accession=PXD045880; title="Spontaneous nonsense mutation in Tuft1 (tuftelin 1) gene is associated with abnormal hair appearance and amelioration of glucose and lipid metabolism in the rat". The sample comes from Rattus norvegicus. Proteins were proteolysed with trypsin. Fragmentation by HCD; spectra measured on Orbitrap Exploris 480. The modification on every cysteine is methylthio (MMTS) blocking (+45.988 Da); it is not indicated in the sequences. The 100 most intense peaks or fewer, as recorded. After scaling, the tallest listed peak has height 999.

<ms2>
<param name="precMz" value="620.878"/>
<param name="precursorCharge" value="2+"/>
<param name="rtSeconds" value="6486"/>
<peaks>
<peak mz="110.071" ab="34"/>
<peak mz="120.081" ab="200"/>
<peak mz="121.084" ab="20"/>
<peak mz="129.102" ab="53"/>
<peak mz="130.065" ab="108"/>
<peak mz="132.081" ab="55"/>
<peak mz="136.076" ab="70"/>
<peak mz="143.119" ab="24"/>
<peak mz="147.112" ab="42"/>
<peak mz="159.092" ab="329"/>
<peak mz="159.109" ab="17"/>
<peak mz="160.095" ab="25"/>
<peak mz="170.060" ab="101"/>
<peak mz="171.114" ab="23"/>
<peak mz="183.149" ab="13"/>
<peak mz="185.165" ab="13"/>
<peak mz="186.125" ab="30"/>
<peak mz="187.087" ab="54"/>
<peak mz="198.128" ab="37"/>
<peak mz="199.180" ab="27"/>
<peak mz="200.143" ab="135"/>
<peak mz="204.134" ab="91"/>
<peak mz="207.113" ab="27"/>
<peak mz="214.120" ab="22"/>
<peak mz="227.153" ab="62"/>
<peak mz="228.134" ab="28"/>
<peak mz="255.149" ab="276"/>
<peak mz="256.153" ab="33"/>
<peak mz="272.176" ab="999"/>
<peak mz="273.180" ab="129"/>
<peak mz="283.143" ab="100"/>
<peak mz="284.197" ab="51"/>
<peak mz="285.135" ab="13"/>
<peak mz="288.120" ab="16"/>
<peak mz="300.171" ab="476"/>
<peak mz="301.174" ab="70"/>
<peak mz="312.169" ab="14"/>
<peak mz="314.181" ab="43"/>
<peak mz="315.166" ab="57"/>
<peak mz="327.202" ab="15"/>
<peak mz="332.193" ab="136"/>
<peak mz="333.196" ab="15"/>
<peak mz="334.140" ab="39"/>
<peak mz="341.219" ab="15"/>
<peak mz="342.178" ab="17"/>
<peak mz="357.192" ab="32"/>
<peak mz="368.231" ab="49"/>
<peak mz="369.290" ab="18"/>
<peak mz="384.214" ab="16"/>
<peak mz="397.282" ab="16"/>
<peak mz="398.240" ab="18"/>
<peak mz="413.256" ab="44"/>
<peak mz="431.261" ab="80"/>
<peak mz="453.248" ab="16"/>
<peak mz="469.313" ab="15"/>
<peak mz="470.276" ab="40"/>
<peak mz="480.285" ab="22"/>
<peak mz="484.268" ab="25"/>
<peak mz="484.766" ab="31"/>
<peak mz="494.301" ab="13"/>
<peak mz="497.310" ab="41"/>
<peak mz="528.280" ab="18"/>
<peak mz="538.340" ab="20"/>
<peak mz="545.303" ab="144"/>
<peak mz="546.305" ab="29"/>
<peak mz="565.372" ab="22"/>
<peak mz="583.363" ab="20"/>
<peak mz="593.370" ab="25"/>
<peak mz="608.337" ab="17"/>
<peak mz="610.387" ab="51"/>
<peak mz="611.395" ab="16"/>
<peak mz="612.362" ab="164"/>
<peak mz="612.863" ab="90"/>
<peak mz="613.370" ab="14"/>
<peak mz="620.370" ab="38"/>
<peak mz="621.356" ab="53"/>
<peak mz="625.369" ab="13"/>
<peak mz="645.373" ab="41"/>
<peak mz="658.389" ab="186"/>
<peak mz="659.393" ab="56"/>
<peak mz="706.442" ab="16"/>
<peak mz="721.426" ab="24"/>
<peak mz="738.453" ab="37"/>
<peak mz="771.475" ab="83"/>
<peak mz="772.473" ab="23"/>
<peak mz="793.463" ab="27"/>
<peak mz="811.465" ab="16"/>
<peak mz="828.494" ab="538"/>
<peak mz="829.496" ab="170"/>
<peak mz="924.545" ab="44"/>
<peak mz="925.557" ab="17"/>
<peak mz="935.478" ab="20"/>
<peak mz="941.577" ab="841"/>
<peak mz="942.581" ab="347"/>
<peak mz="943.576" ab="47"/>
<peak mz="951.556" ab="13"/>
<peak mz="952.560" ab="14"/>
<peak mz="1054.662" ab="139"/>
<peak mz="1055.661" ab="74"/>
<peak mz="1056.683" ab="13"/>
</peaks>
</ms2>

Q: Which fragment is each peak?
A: y1 147.112 | y2 204.134 | y3 332.193 | y4 431.261 | y5 545.303 | y6 658.389 | y7 771.475 | y8 828.494 | y9 941.577 | y10 1054.662 | b2 300.171 | b3 413.256 | b4 470.276 | b5 583.363 | y1-H2O 129.102 | y2-H2O 186.125 | y3-H2O 314.181 | y3-NH3 315.166 | y5-NH3 528.280 | y8-NH3 811.465 | y9-NH3 924.545 | b7-NH3 793.463 | a2 272.176 | p-NH3++ 612.362 | LG-CO internal 143.119 | LG internal 171.114 | NV internal 214.120 | LN internal 228.134 | LLG internal 284.197 | LNV internal 327.202 | LLN internal 341.219 | NVQ internal 342.178 | LLGL internal 397.282 | GLLN internal 398.240 | imm. W 159.092 | imm. W M+1 160.095 | a2 M+1 273.180 | b2 M+1 301.174 | y3 M+1 333.196 | y5 M+1 546.305 | p-NH3++ M+1 612.863 | p-NH3++ M+2 613.370 | y6 M+1 659.393 | y7 M+1 772.473 | y8 M+1 829.496 | y9 M+1 942.581 | y10 M+1 1055.661

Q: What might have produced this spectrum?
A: WLLGLLNVQGK
ID confidence: 0.99
Other contenders: none in contention

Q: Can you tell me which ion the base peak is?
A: m/z 272.176 corresponds to a2, i.e. the first 2 residues (WL), charge 1+, minus CO.